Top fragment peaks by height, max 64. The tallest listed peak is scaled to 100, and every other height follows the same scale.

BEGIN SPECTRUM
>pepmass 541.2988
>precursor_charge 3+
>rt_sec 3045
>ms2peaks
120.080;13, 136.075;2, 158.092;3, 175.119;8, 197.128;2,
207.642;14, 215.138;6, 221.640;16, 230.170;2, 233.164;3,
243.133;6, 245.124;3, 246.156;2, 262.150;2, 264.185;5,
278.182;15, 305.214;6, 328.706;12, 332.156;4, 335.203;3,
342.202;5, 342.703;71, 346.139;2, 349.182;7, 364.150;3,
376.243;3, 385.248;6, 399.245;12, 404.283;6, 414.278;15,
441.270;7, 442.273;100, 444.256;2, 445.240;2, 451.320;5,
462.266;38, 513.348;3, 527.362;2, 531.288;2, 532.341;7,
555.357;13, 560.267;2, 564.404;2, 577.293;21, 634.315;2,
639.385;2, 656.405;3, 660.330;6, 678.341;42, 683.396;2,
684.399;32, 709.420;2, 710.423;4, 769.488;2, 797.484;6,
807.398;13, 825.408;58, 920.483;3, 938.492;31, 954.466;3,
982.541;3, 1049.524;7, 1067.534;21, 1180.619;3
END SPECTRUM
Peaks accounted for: 175.12 -> y1+; 262.15 -> y2+; 349.18 -> y3+; 462.27 -> y4+; 577.29 -> y5+; 678.34 -> y6+; 825.41 -> y7+; 938.49 -> y8+; 1067.53 -> y9+; 1180.62 -> y10+; 442.27 -> b1+; 221.64 -> b1++; 555.36 -> b2+; 278.18 -> b2++; 684.40 -> b3+; 342.70 -> b3++; 797.48 -> b4+; 399.25 -> b4++; 158.09 -> y1-NH3+; 245.12 -> y2-NH3+; 332.16 -> y3-NH3+; 444.26 -> y4-H2O+; 445.24 -> y4-NH3+; 560.27 -> y5-NH3+; 660.33 -> y6-H2O+; 807.40 -> y7-H2O+; 920.48 -> y8-H2O+; 1049.52 -> y9-H2O+; 414.28 -> a1+; 527.36 -> a2+; 656.41 -> a3+; 769.49 -> a4+; 215.14 -> int IE-CO; 243.13 -> int IE; 346.14 -> int FTD-H2O; 364.15 -> int FTD; 120.08 -> immonium F; 305.21 -> intact tag
Peptide matches:
  (+304.21)-HIEIFTDLSSR	0.99
Formula: C66[13C]7H117N17[15N]2O22
Monoisotopic mass: 1620.8796 Da
Precursor mass error: -3.1 ppm
Matched intensity: 84%
Backbone bonds with an ion: 10 of 10
From protein: X-ray repair cross-complementing protein 5 (XRCC5, P13010)
Organism: Homo sapiens
Measured neutral mass: 1620.875 Da
Order not shown by the fragments: none

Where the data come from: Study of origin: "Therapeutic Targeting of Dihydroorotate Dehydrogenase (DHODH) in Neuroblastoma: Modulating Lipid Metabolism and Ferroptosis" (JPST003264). The sample material stems from Homo sapiens. Recorded for this sample: strain: SK-N-BE(2)C; material: cells; medium: DMEM with 10% fetal bovine serum; mixed conditions: Regorafenib vs DMSO vehicle, DHODH shRNA knockdown vs LacZ control; fraction: fraction 7. The protease here was trypsin. Spectra were recorded on Orbitrap Fusion Lumos using HCD fragmentation.